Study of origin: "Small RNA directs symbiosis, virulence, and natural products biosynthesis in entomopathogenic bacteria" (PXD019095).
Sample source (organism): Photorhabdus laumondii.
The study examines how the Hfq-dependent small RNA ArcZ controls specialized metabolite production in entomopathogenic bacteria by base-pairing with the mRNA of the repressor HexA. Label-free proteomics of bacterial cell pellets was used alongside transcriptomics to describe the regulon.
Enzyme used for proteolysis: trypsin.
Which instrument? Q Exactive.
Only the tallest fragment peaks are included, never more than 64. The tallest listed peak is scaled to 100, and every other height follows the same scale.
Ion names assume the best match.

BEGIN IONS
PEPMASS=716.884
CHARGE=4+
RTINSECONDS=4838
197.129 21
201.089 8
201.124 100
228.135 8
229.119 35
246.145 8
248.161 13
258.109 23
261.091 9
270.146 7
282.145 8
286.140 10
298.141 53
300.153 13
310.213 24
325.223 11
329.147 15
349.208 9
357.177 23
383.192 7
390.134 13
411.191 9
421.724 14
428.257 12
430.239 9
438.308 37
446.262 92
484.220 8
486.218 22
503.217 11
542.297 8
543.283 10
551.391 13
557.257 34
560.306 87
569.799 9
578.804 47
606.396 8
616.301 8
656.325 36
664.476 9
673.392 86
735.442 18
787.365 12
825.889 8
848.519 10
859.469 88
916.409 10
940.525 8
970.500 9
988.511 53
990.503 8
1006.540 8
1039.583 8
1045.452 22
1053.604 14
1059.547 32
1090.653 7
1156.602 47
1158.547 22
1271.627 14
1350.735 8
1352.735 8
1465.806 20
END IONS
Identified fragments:
197.129 → int(PV)
201.089 → int(EA)
201.124 → a2
228.135 → int(LN)
229.119 → b2
248.161 → y2
258.109 → int(QE)
261.091 → int(ME)
282.145 → int(EAV-H2O)
298.141 → int(PAE)
300.153 → int(EAV)
310.213 → int(PVL)
325.223 → int(KPV)
329.147 → int(QEA)
349.208 → y3
357.177 → b3
390.134 → int(MEE)
421.724 → y7-NH3²⁺
428.257 → y4-H2O
430.239 → y7²⁺
438.308 → int(IKPV)
446.262 → y4
484.220 → int(PAEW)
486.218 → b4
503.217 → int(MEEI)
542.297 → y5-H2O
543.283 → y5-NH3
557.257 → b5
560.306 → y5
569.799 → y10-H2O²⁺
578.804 → y10²⁺
656.325 → b6
673.392 → y6
787.365 → b7
859.469 → y7
916.409 → b8
970.500 → y8-H2O
988.511 → y8
1039.583 → y18²⁺
1045.452 → b9
1059.547 → y9
1156.602 → y10
1158.547 → b10
1271.627 → b11
1350.735 → y12-H2O
1465.806 → y13
Candidate: DLQEAVMEEIIKPVLPAEWLNPTTK - 99%
Mods: none
Chemical formula: C130H210N30O40S
Calculated mass: 2863.5041 Da
Bond coverage: 20 of 24
Measured neutral mass: 2863.507 Da
Order not shown by the fragments: D1-L2, P13-L15, T24-K25